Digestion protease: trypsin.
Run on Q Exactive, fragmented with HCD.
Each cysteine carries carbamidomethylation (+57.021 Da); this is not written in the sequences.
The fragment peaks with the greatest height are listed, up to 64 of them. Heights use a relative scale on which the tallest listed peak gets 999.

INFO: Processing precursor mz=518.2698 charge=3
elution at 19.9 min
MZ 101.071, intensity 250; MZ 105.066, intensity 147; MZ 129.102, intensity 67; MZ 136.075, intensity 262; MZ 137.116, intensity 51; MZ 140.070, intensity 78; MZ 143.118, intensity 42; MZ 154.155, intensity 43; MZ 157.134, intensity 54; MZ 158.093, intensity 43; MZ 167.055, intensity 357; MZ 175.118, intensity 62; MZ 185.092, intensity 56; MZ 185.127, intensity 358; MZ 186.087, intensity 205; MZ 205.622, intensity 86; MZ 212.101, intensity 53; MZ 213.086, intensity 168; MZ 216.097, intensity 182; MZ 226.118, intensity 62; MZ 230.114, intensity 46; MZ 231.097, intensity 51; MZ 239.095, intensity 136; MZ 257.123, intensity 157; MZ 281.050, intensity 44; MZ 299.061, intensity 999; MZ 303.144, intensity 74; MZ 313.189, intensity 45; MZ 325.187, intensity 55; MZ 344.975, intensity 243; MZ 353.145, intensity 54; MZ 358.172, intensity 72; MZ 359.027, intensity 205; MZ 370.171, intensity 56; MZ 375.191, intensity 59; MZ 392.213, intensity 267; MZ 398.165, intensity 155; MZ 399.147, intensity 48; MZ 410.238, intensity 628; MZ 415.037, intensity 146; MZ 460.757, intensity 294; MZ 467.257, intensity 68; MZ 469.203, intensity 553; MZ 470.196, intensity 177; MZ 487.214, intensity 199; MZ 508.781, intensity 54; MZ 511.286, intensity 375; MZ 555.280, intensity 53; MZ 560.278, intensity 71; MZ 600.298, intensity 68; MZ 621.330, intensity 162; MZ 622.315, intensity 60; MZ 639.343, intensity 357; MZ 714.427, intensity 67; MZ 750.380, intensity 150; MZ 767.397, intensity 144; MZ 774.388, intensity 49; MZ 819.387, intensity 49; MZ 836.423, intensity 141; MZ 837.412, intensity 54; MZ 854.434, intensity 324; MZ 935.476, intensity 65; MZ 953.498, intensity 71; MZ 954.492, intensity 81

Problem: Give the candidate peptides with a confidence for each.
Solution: ETANAIVSQQTPQR(+10) - 99%

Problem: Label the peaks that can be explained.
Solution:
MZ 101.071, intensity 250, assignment imm Q; MZ 105.066, intensity 147, assignment n/a; MZ 129.102, intensity 67, assignment n/a; MZ 136.075, intensity 262, assignment n/a; MZ 137.116, intensity 51, assignment n/a; MZ 140.070, intensity 78, assignment n/a; MZ 143.118, intensity 42, assignment n/a; MZ 154.155, intensity 43, assignment n/a; MZ 157.134, intensity 54, assignment n/a; MZ 158.093, intensity 43, assignment AN-CO internal; MZ 167.055, intensity 357, assignment n/a; MZ 175.118, intensity 62, assignment n/a; MZ 185.092, intensity 56, assignment n/a; MZ 185.127, intensity 358, assignment y1; MZ 186.087, intensity 205, assignment AN internal; MZ 205.622, intensity 86, assignment y3(2+); MZ 212.101, intensity 53, assignment QT-H2O internal; MZ 213.086, intensity 168, assignment b2-H2O; MZ 216.097, intensity 182, assignment SQ internal; MZ 226.118, intensity 62, assignment PQ internal; MZ 230.114, intensity 46, assignment QT internal; MZ 231.097, intensity 51, assignment b2; MZ 239.095, intensity 136, assignment n/a; MZ 257.123, intensity 157, assignment QQ internal; MZ 281.050, intensity 44, assignment n/a; MZ 299.061, intensity 999, assignment n/a; MZ 303.144, intensity 74, assignment n/a; MZ 313.189, intensity 45, assignment y2; MZ 325.187, intensity 55, assignment n/a; MZ 344.975, intensity 243, assignment n/a; MZ 353.145, intensity 54, assignment n/a; MZ 358.172, intensity 72, assignment QQT internal; MZ 359.027, intensity 205, assignment n/a; MZ 370.171, intensity 56, assignment n/a; MZ 375.191, intensity 59, assignment n/a; MZ 392.213, intensity 267, assignment n/a; MZ 398.165, intensity 155, assignment b4-H2O; MZ 399.147, intensity 48, assignment b4-NH3; MZ 410.238, intensity 628, assignment y3; MZ 415.037, intensity 146, assignment n/a; MZ 460.757, intensity 294, assignment n/a; MZ 467.257, intensity 68, assignment n/a; MZ 469.203, intensity 553, assignment b5-H2O; MZ 470.196, intensity 177, assignment n/a; MZ 487.214, intensity 199, assignment b5; MZ 508.781, intensity 54, assignment n/a; MZ 511.286, intensity 375, assignment y4; MZ 555.280, intensity 53, assignment n/a; MZ 560.278, intensity 71, assignment n/a; MZ 600.298, intensity 68, assignment b6; MZ 621.330, intensity 162, assignment y5-H2O; MZ 622.315, intensity 60, assignment y5-NH3; MZ 639.343, intensity 357, assignment y5; MZ 714.427, intensity 67, assignment n/a; MZ 750.380, intensity 150, assignment y6-NH3; MZ 767.397, intensity 144, assignment y6; MZ 774.388, intensity 49, assignment n/a; MZ 819.387, intensity 49, assignment n/a; MZ 836.423, intensity 141, assignment y7-H2O; MZ 837.412, intensity 54, assignment y7-NH3; MZ 854.434, intensity 324, assignment y7; MZ 935.476, intensity 65, assignment n/a; MZ 953.498, intensity 71, assignment y8; MZ 954.492, intensity 81, assignment n/a

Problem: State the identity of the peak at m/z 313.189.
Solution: m/z 313.189 is identified as y2, representing the last 2 residues (QR), charge 1+.

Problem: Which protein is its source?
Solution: Replication factor C subunit 3 (RFC3, P40938), residues 257 to 270.

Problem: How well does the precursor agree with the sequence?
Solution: The theoretical value, m/z 518.2700, yields a relative error of -0.3 ppm.

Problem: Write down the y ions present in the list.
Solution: y1, y2, y3, y4, y5, y6, y7 and y8.